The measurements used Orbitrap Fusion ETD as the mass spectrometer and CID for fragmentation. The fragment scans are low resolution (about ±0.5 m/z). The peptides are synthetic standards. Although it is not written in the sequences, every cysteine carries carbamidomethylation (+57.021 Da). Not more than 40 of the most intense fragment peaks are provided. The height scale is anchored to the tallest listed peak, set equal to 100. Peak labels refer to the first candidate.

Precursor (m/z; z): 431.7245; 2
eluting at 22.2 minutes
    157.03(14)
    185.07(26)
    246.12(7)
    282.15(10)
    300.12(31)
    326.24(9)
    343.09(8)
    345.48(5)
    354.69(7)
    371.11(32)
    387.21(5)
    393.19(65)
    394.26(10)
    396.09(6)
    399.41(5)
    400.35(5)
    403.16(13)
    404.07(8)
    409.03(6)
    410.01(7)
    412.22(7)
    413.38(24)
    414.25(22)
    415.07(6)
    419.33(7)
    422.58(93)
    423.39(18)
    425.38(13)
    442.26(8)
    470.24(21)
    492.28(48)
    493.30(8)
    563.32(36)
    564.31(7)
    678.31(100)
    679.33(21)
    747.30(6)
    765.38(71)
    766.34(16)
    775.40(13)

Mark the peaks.
246.12  y2
393.19  y3
492.28  y4
563.32  y5
678.31  y6
765.38  y7
185.07  b2
300.12  b3
371.11  b4
470.24  b5
747.30  y7-H2O
442.26  a5
157.03  a2 or y1-H2O
282.15  b3-H2O or y5++
422.58  p-H2O++
394.26  y3 M+1
493.30  y4 M+1
564.31  y5 M+1
679.33  y6 M+1
766.34  y7 M+1

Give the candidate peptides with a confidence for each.
PSDAVFAR [very strong, 99%]

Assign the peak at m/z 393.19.
Ion: y3. m/z: 393.19. Corresponds to the last 3 residues (FAR), charge 1+.

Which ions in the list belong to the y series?
y2, y3, y4, y5, y6 and y7.